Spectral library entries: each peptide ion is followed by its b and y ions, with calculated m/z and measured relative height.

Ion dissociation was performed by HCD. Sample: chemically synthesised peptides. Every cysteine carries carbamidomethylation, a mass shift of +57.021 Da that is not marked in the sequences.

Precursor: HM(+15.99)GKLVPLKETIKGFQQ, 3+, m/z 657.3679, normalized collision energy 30
147.0764	100.0 y1
682.3705	32.8 b6
950.4942	24.1 y8
644.8666	20.7 y11^2
285.1016	15.5 b2
510.8048	15.5 b9^2
821.4516	13.8 y7
275.1350	12.1 y2
446.7573	12.1 b8^2
607.3198	12.1 y5
539.7982	10.3 y9^2
575.3260	10.3 b10^2
912.5137	10.3 b16^2
625.8499	8.6 b11^2
1078.5891	8.6 y9
341.6889	6.9 b6^2
479.2249	6.9 y4
720.4039	6.9 y6
1288.7260	6.9 y11
422.2034	5.2 y3
843.5011	5.2 y15^2
848.4844	5.2 b15^2
892.5073	5.2 b8
917.0188	5.2 y16^2
390.2153	3.4 b7^2
470.2180	3.4 b4
583.3021	3.4 b5
746.4395	3.4 b13^2
1191.6732	1.7 y10

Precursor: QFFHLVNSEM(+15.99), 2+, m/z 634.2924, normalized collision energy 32
166.0532	100.0 y1
673.3456	15.0 b5
772.4141	11.0 b6
560.2616	9.0 b4
886.4570	7.0 b7
295.0958	6.0 y2
382.1279	5.0 y3
1102.5316	5.0 b9
973.4890	4.0 b8
276.1343	3.0 b2
423.2027	3.0 b3
496.1708	3.0 y4
992.4506	2.0 y8

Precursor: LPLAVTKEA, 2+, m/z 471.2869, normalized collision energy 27
414.7449	100.0 y8^2
618.3457	30.0 y6
731.4298	26.0 y7
211.1441	25.0 b2
547.3086	12.0 y5
828.4825	12.0 y8
448.2402	10.0 y4
324.2282	5.0 b3
395.2653	5.0 b4
426.7631	5.0 b8^2
347.1925	4.0 y3
494.3337	3.0 b5
219.0975	2.0 y2
366.2185	2.0 y7^2
595.3813	2.0 b6
723.4763	2.0 b7